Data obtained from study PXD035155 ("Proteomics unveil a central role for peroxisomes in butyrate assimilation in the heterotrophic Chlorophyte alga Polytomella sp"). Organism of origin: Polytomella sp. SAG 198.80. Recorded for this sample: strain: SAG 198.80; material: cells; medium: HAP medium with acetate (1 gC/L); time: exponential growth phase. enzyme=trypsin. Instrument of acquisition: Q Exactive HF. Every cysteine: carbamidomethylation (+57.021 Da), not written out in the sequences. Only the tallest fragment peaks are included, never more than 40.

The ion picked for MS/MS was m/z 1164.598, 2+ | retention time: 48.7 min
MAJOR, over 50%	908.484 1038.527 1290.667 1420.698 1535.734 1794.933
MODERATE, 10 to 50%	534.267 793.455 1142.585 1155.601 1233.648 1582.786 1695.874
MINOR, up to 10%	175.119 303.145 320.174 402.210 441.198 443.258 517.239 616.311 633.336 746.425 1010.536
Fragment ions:
175.119	y1
303.145	b2-NH3
320.174	b2
402.210	b3-NH3
441.198	internal PLDD
443.258	y4-NH3
517.239	b4-NH3
534.267	b4
616.311	b5-NH3
633.336	b5
746.425	b6
793.455	y7
908.484	y8
1010.536	a8
1038.527	b8
1155.601	precursor-H2O++
1233.648	y11
1290.667	y12
1420.698	b12
1535.734	b13
1582.786	y14
1695.874	y15
1794.933	y16
Assignment: YRVDVLYEGPLDDVYATAIR
Conf.: 90%
Chemical formula: C106H162N26O33
Share of listed intensity explained: 96%
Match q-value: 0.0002
Protein match: Elongation factor Tu, chloroplastic (PPAR00522_LOCUS3207, A0A6U0UDS7)
Protein positions: 351-370
Precursor neutral mass: 2327.181 Da
Residues whose order the peaks leave open: Y1-R2, V3-D4, Y7-E8, P10-D12, V14-I19